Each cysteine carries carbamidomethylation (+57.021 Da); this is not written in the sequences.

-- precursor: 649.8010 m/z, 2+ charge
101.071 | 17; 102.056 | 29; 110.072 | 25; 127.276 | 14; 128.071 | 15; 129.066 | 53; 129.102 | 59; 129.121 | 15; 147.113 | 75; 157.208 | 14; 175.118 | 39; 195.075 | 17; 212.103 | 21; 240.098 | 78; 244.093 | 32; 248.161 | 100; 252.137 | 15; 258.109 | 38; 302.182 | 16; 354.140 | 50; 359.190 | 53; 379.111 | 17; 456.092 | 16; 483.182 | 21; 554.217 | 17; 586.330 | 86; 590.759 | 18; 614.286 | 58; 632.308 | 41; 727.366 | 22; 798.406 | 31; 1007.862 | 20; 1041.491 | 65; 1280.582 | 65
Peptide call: EQNEAINHDTK, 99%
PTMs: none | Cleavages seen: 6 of 10 | Protein: Structural maintenance of chromosomes protein (smc3, Q803N2) | Organism: Danio rerio | Residues whose order the peaks leave open: E1-Q2, N3-E4, N7-D9
Ions assigned:
101.071 | 17 (imm(Q)); 102.056 | 29 (a1+); 110.072 | 25 (imm(H)); 127.276 | 14 (?); 128.071 | 15 (?); 129.066 | 53 (?); 129.102 | 59 (y1-H2O+); 129.121 | 15 (?); 147.113 | 75 (y1+); 157.208 | 14 (?); 175.118 | 39 (?); 195.075 | 17 (?); 212.103 | 21 (?); 240.098 | 78 (b2-H2O+); 244.093 | 32 (int(NE)); 248.161 | 100 (y2+); 252.137 | 15 (?); 258.109 | 38 (b2+); 302.182 | 16 (?); 354.140 | 50 (b3-H2O+); 359.190 | 53 (?); 379.111 | 17 (?); 456.092 | 16 (?); 483.182 | 21 (b4-H2O+); 554.217 | 17 (b5-H2O+); 586.330 | 86 (?); 590.759 | 18 (?); 614.286 | 58 (y5+); 632.308 | 41 (?); 727.366 | 22 (y6+); 798.406 | 31 (y7+); 1007.862 | 20 (?); 1041.491 | 65 (y9+); 1280.582 | 65 (?)

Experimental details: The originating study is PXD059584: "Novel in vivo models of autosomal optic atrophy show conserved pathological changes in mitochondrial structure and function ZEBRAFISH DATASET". Species of origin: Danio rerio. Recorded for this sample: material: larval heads. The proteins underwent trypsin digestion. Instrument of acquisition: Q Exactive. Where isotope peaks gave a fragment's charge, it was converted to its singly charged m/z.